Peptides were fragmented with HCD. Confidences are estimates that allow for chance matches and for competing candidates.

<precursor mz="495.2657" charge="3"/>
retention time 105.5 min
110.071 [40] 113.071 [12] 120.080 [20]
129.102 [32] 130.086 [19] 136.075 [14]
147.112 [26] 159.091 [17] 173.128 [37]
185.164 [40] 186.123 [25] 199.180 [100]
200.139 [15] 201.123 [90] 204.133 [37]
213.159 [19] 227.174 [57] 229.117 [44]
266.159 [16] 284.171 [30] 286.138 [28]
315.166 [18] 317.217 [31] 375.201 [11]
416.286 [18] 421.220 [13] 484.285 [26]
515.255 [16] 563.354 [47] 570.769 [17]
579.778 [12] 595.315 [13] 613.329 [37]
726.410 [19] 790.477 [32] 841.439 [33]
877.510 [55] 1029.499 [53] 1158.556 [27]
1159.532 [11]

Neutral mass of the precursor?
The neutral mass is 1482.775 Da, from (m/z − 1.00728) × 3.

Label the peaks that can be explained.
y1+ +K = 147.112; y2+ +H = 284.171; y4+ +SL = 484.285; y5+ +E = 613.329; y6+ +I = 726.410; y7+ +D = 841.439; y7++ = 421.220; y9+ +GM = 1029.499; y9++ = 515.255; y10++ +E = 579.778; b2+ +IL = 227.174; y1-H2O+ = 129.102; y1-NH3+ = 130.086; y2-H2O+ = 266.159; y5-H2O+ = 595.315; y10-H2O++ = 570.769; a2+ = 199.180; int. SL-CO = 173.128; int. LV-CO = 185.164; int. SL = 201.123; int. LV = 213.159; int. VE = 229.117; int. VEG = 286.138; immonium H = 110.071

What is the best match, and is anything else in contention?
ILVEGMDIESLHK, 99%